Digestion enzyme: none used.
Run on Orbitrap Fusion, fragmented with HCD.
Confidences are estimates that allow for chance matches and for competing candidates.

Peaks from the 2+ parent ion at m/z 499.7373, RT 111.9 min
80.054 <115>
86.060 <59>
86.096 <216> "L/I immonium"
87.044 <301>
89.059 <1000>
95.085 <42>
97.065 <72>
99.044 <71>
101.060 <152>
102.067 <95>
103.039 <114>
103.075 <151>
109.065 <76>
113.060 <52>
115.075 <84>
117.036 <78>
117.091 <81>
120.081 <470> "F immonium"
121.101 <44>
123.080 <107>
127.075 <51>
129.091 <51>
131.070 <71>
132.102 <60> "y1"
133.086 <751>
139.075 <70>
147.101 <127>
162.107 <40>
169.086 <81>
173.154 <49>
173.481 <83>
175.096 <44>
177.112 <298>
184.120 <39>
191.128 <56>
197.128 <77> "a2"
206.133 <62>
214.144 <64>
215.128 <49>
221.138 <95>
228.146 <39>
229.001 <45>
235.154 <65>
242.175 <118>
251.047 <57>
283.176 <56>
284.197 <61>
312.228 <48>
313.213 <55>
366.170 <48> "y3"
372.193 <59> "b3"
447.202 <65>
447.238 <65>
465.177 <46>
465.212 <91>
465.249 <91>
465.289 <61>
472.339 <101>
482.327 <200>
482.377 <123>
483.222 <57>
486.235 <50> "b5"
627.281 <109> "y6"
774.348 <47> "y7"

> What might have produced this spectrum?
1) (pyro)-QLFGGFSM(ox)L: 99%

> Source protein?
Sodium/potassium-transporting ATPase subunit alpha-1 (ATP1A1, P05023), residues 95 to 103.

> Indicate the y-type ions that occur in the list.
y1, y3, y6 and y7.

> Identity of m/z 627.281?
The ion y6 gives the peak at m/z 627.281; it corresponds to the last 6 residues (GGFSML), charge 1+.

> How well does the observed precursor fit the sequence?
Computed m/z 499.7362, giving +2.1 ppm error.